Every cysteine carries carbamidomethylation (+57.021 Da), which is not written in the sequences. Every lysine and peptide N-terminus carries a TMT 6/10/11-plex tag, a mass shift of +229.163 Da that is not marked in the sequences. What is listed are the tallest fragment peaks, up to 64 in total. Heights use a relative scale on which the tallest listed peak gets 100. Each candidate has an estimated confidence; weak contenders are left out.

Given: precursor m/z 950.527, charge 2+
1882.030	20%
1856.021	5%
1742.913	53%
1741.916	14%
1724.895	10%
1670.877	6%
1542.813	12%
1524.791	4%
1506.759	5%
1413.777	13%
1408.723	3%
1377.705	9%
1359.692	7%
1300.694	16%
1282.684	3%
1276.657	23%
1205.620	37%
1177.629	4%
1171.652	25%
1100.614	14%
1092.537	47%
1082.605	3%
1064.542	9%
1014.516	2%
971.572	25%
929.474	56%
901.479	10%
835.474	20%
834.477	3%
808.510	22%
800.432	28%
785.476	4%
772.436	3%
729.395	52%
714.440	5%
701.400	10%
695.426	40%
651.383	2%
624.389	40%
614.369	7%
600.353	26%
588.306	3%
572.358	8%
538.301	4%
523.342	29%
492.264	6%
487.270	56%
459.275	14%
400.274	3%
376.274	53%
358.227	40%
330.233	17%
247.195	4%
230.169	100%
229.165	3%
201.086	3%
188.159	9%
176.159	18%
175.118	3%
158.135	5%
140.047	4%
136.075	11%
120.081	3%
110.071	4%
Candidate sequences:
1) QELEAEYLATFK (0.99)
Matched intensity: 80%; Protein: Sorting nexin (NEMVEDRAFT_v1g161158, A7RP73); Location: 115-126; Organism: Nematostella vectensis; Precursor neutral mass: 1899.039 Da; Order taken from the database: none
Explained peaks:
230.169 → whole tag
929.474 → b6
487.270 → b2
376.274 → y1
729.395 → b4
1092.537 → b7
624.389 → y3
358.227 → b1
695.426 → y4
1205.620 → b8
523.342 → y2
800.432 → b5
600.353 → b3
1171.652 → y8
971.572 → y6
1276.657 → b9
808.510 → y5
330.233 → a1
1300.694 → y9
459.275 → a2
1100.614 → y7
1413.777 → y10
1542.813 → y11
136.075 → imm(Y)
701.400 → a4
901.479 → a6
1377.705 → b10
1064.542 → a7
572.358 → a3
1359.692 → b10-H2O
1506.759 → b11-H2O
1177.629 → a8
772.436 → a5
120.081 → imm(F)
201.086 → int. EA
1082.605 → y7-H2O
1282.684 → y9-H2O

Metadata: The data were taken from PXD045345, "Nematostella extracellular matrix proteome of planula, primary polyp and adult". Organism of origin: Nematostella vectensis. Recorded for this sample: material: decellularized mesoglea (extracellular matrix). Peptides were generated by digestion with trypsin. Spectra from Q Exactive.